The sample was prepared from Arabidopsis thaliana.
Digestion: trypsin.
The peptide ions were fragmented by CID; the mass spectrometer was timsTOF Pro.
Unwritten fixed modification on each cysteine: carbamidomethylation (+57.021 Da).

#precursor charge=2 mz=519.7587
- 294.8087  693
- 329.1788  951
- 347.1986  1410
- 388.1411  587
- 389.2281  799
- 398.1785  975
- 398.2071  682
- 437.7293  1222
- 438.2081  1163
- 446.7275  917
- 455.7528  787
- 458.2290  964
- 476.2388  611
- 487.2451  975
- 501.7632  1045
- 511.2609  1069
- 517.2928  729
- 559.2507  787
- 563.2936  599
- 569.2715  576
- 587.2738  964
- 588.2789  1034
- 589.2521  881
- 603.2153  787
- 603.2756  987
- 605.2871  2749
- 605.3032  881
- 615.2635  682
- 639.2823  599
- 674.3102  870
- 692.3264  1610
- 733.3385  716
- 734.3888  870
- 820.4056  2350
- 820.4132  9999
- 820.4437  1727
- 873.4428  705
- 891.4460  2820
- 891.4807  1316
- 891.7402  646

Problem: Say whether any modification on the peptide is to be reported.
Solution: Modifications to report: none.

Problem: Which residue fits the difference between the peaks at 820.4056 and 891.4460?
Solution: Gap of 71.0404 observed, consistent with residue mass 71.0371 for alanine (A).

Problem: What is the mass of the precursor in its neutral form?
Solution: 1037.503 Da, obtained as 2 × (m/z − 1.00728).

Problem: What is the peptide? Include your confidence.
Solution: FASKEEEAK
Match confidence: 99%

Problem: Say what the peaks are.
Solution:
329.1788: y3-H2O
347.1986: y3
388.1411: internal EEE
458.2290: y4-H2O
476.2388: y4
563.2936: b5
587.2738: y5-H2O
605.2871: y5
674.3102: b6-H2O
692.3264: b6
820.4056: y7
873.4428: y8-H2O
891.4460: y8

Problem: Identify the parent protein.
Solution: Calmodulin-binding transcription activator 5 (CAMTA5, O23463), residues 748 to 756 (not unique: other genes encoding it, 2).